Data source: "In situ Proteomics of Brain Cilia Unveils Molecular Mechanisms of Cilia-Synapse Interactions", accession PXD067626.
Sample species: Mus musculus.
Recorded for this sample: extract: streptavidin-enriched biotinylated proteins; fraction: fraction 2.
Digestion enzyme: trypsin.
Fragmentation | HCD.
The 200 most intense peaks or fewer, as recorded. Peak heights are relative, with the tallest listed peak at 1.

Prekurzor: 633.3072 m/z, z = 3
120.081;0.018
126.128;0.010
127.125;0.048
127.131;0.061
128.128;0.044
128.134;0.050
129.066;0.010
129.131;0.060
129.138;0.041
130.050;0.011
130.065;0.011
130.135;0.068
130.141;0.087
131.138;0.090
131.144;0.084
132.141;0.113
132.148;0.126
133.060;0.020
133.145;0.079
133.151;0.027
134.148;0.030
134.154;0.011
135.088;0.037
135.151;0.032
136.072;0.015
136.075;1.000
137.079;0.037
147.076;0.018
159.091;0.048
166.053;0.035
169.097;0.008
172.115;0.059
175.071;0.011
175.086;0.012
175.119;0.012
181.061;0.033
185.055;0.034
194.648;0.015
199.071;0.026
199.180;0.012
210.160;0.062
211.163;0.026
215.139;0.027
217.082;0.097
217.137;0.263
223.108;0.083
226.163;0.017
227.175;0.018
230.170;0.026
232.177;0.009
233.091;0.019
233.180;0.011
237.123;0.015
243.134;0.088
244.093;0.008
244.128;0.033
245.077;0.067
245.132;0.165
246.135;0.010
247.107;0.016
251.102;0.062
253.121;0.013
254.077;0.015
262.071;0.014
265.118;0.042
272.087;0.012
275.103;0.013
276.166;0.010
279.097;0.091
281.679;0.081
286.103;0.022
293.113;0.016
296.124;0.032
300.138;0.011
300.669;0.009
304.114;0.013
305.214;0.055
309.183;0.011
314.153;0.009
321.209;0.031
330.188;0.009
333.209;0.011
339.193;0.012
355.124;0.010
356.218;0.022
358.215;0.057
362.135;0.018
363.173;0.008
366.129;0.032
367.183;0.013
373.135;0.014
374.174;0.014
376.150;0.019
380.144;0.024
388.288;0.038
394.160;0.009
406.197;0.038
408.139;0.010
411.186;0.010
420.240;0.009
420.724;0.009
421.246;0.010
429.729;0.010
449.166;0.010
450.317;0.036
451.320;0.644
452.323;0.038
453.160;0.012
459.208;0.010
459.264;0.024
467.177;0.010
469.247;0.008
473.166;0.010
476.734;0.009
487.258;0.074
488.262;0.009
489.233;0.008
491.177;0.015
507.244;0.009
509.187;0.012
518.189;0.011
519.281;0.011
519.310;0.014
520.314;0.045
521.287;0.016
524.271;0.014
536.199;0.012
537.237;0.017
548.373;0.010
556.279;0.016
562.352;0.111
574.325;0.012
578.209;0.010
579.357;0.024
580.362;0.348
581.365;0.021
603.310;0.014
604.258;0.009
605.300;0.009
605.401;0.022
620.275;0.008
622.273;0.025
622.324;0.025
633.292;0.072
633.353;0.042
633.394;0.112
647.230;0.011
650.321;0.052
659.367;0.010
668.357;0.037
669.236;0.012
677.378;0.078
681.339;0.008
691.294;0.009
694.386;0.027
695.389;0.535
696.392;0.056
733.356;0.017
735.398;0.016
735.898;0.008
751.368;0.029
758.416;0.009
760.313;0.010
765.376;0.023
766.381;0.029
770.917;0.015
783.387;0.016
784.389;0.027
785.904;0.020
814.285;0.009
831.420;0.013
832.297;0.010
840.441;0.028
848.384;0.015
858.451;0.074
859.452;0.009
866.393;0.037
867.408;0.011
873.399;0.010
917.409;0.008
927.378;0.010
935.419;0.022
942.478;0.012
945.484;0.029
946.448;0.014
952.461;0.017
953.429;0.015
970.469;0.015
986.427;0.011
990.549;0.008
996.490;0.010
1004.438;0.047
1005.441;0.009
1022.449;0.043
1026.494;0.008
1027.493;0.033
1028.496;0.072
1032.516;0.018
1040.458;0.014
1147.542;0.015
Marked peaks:
m/z 451.320: y1
m/z 226.163: y1(2+)
m/z 580.362: y2
m/z 695.389: y3
m/z 858.451: y4
m/z 429.729: y4(2+)
m/z 945.484: y5
m/z 1032.516: y6
m/z 1147.542: y7
m/z 245.132: b2
m/z 358.215: b3
m/z 487.258: b4
m/z 650.321: b5
m/z 751.368: b6
m/z 866.393: b7
m/z 953.429: b8
m/z 1040.458: b9
m/z 562.352: y2-18
m/z 281.679: y2-18(2+)
m/z 677.378: y3-18
m/z 339.193: y3-18(2+)
m/z 840.441: y4-18
m/z 420.724: y4-18(2+)
m/z 469.247: b4-18
m/z 733.356: b6-18
m/z 848.384: b7-18
m/z 935.419: b8-18
m/z 1022.449: b9-18
m/z 217.137: a2
m/z 459.264: a4
m/z 622.324: a5
m/z 147.076: int SS-28
m/z 175.071: int SS
m/z 199.071: int TD-18
m/z 199.180: int LL-28
m/z 215.139: int LE-28
m/z 217.082: int TD
m/z 223.108: int SY-28
m/z 227.175: int LL
m/z 233.091: int SY-18
m/z 237.123: int YT-28
m/z 243.134: int LE
m/z 245.077: int DE
m/z 247.107: int YT-18
m/z 251.102: int SY
m/z 265.118: int YT
m/z 275.103: int EY-18
m/z 279.097: int YD
m/z 286.103: int TDS-18
m/z 293.113: int EY
m/z 304.114: int TDS
m/z 356.218: int LLE
m/z 362.135: int YTD-18
m/z 366.129: int SYD
m/z 376.150: int EYT-18
m/z 380.144: int YTD
m/z 394.160: int EYT
m/z 406.197: int LEY
m/z 408.139: int YDE
m/z 453.160: int DSSY
m/z 467.177: int YTDS
m/z 507.244: int LEYT
m/z 509.187: int EYTD
m/z 519.281: int LLEY
m/z 136.075: immonium Y
m/z 305.214: tag ion
m/z 126.128: tag reporter
m/z 127.125: tag reporter
m/z 127.131: tag reporter
m/z 128.128: tag reporter
m/z 128.134: tag reporter
m/z 129.131: tag reporter
m/z 129.138: tag reporter
m/z 130.135: tag reporter
m/z 130.141: tag reporter
m/z 131.138: tag reporter
m/z 131.144: tag reporter
m/z 132.141: tag reporter
m/z 132.148: tag reporter
m/z 133.145: tag reporter
m/z 133.151: tag reporter
m/z 134.148: tag reporter
m/z 134.154: tag reporter
m/z 135.151: tag reporter
m/z 137.079: immonium Y+i
m/z 246.135: b2+i
m/z 452.323: y1+i
m/z 488.262: b4+i
m/z 581.365: y2+i
m/z 696.392: y3+i
m/z 859.452: y4+i
Likeliest peptide: MLLEYTDSSYDEK(+304.21) (prob. 0.99)
Elemental formula: C77[13C]7H129N15[15N]2O30S
Share of listed intensity explained: 75%
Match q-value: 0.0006
Order not fixed by the main ion series: M1-L2